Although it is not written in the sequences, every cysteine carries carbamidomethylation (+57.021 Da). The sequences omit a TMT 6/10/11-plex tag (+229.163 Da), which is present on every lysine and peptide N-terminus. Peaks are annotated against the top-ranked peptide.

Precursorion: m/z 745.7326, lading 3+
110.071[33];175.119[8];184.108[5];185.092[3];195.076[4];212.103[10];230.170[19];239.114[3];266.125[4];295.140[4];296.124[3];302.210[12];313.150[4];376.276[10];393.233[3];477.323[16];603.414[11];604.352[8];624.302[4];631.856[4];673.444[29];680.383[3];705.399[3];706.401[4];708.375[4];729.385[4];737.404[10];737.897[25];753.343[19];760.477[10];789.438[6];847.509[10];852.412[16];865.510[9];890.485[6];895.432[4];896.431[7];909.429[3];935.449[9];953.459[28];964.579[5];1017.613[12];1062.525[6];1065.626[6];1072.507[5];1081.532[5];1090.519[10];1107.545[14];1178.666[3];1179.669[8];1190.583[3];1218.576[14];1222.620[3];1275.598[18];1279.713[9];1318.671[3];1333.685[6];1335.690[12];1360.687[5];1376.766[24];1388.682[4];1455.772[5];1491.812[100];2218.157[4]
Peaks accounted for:
376.276  y1
477.323  y2
673.444  y4
760.477  y5
847.509  y6
1017.613  y8
393.233  b1
624.302  b3
753.343  b4
852.412  b5
953.459  b6
1090.519  b7
1218.576  b8
1275.598  b9
1388.682  b10
935.449  b6-H2O
1072.507  b7-H2O
1062.525  a7
1190.583  a8
1360.687  a10
110.071  Imm-H
230.170  intact tag
Possible sequences:
1) YACEVTHQGLSSPVTK (0.99)
Modifications: only the fixed ones | Molecular formula: C92[13C]8H161N23[15N]2O30S | Monoisotopic mass: 2234.1771 Da | Mass error: -0.5 ppm | Matched intensity: 43% | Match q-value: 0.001 | Observed mass: 2234.176 Da | Cleavage: one end was not made by the enzyme

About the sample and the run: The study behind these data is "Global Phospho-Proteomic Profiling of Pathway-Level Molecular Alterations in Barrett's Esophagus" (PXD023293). Organism(s): Homo sapiens. The sample: material: esophageal biopsy; multiplexed: Barrett's esophagus, paired adjacent normal and non-Barrett's control biopsies. Cleaved with trypsin. Analysis was carried out on Q Exactive HF-X. Processing: isotope clusters collapsed and converted to charge 1; other peaks left as measured.